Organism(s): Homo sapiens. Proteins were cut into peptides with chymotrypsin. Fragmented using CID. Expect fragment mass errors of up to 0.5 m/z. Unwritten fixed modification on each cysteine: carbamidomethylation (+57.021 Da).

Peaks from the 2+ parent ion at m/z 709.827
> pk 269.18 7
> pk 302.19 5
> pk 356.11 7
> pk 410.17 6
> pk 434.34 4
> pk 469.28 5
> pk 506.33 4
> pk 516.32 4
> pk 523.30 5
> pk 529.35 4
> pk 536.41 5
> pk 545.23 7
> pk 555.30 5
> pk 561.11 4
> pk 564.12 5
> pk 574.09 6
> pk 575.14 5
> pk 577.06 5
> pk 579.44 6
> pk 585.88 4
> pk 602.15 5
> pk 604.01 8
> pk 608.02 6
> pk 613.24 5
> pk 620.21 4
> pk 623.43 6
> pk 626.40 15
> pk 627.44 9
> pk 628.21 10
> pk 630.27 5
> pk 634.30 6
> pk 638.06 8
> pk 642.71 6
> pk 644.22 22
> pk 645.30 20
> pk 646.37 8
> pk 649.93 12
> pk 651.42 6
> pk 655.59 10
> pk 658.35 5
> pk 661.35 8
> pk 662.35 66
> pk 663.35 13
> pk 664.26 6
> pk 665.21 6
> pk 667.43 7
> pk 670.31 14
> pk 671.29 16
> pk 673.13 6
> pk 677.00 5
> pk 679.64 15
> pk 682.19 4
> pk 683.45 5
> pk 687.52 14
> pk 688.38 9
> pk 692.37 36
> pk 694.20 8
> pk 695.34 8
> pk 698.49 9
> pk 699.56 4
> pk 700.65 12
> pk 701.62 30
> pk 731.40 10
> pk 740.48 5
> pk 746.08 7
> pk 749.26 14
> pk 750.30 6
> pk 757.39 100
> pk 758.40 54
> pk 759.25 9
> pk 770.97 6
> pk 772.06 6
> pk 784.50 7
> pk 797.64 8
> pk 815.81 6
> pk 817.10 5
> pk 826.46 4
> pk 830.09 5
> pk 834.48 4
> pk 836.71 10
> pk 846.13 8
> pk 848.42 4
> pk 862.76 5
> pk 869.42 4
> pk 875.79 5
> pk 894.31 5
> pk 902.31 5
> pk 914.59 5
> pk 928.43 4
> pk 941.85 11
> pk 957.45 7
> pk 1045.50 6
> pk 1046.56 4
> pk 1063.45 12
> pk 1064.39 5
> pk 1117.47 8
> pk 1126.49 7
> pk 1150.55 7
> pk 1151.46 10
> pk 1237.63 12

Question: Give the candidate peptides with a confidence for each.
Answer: SLTCTVSGGSISSY
Confidence: almost certain, 99%
Could also be: none

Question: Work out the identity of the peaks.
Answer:
y_2: 269.18
b_3: 302.19
y_3: 356.11
y_4: 469.28
b_5-H2O: 545.23
y_6: 613.24
a_6: 634.30
b_6: 662.35
b_6 iso1: 663.35
y_7: 670.31
prec-H2O++: 700.65
b_7-H2O: 731.40
b_7: 749.26
b_7 iso1: 750.30
y_8: 757.39
y_8 iso1: 758.40
y_10: 957.45
b_11-H2O: 1045.50
b_11-H2O iso1: 1046.56
b_11: 1063.45
b_11 iso1: 1064.39
y_11: 1117.47
b_12: 1150.55
b_13: 1237.63

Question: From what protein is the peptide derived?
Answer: Immunoglobulin heavy variable 4-59 (IGHV4-59, P01825), residues 38 to 51.

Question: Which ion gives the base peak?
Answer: m/z 757.39 corresponds to y_8, i.e. the last 8 residues (SGGSISSY), charge 1+.